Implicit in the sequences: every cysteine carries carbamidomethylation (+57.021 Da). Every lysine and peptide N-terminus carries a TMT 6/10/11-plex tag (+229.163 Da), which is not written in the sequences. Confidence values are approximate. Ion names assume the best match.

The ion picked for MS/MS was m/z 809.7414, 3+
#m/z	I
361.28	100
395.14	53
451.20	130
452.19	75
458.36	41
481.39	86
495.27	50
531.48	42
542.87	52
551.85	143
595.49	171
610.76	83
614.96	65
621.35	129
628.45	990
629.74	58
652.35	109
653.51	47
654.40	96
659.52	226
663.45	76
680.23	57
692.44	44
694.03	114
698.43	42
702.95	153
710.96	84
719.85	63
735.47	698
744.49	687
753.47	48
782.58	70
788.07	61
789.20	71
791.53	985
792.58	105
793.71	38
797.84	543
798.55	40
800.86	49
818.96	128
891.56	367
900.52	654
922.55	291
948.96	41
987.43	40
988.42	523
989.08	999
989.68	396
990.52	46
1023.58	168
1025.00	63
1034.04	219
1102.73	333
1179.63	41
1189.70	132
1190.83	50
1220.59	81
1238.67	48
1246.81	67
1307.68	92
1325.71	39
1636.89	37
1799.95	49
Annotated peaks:
  361.28 y3
  531.48 y5
  628.45 y6
  791.53 y7
  922.55 y8
  1023.58 y9
  1238.67 y12
  1325.71 y13
  663.45 y13^2
  719.85 y14^2
  458.36 b2
  621.35 b3
  692.44 b4
  989.68 b7
  1102.73 b8
  551.85 b8^2
  1189.70 b9
  595.49 b9^2
  1246.81 b10
  652.35 b11^2
  702.95 b12^2
  753.47 b13^2
  1636.89 b14
  818.96 b14^2
  1799.95 b15
  900.52 b15^2
  948.96 b16^2
  1034.04 b18^2
  1220.59 y12-H2O
  1307.68 y13-H2O
  654.40 y13-H2O^2
  710.96 y14-H2O^2
  614.96 b10-H2O^2
  694.03 b12-H2O^2
  744.49 b13-H2O^2
  891.56 b15-H2O^2
  792.58 y7 iso1
  990.52 b7 iso1
  1190.83 b9 iso1
Top candidate: DLYAN(-17.03)TVLSGGTTMYPGIADR, moderate, 75%

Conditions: Derived from Homo sapiens. Experimental condition: run type: fraction series; strain: Jurkat; material: cells; health: T-cell acute lymphoblastic leukemia cell line; time: 4 hours; tmt channels: vehicle (DMSO) x3, ALV1 1 µM, ALV2 1 µM; fraction: 17. Protease: trypsin. Fragmentation: CID; instrument: Orbitrap Fusion Lumos. Fragment masses are of low resolution, good to about 0.5 m/z.